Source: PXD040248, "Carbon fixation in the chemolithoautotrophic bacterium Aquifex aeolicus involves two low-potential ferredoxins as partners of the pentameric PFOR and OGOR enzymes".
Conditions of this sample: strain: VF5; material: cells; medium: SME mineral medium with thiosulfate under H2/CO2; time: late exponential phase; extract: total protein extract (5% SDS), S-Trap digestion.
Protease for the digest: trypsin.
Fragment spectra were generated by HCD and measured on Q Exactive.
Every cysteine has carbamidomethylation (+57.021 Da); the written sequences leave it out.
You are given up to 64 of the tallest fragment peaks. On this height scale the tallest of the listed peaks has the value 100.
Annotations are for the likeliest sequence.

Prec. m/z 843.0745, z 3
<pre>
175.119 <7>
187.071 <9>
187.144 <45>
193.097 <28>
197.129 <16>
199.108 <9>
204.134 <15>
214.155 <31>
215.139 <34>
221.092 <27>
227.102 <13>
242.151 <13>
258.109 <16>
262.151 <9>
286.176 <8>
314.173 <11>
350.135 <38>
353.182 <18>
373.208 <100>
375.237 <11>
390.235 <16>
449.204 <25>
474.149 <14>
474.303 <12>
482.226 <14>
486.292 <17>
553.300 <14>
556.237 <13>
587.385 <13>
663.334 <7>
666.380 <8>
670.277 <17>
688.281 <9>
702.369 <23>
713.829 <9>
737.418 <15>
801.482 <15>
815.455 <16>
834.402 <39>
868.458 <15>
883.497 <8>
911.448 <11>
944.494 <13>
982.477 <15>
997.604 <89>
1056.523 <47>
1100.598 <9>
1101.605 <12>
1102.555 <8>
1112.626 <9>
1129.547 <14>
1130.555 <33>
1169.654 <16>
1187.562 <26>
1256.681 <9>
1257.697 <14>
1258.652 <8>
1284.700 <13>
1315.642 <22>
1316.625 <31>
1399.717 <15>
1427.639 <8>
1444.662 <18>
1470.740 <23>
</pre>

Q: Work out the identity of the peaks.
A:
373.208 → y3 +PEK
486.292 → y4 +I
702.369 → y6 +SE
815.455 → y7 +L
944.494 → y8 +E
1130.555 → y10 +GE
1315.642 → y12 +GQ
221.092 → b2 +GY
350.135 → b3 +E
449.204 → b4 +V
663.334 → b6 +IT
193.097 → a2

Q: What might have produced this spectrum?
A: GYEVITYTADVGQGEELSEIPEK [very high, 99%]
Apparently also in the isolation window: QIQEMGMMALYSVGK/2 at m/z 843.41, with y2 204.134, b2 242.151, y4 390.235, y5 553.300, y6 666.380, y7 737.418, y8 868.458, y10 1056.523, y11 1187.562, y13 1444.662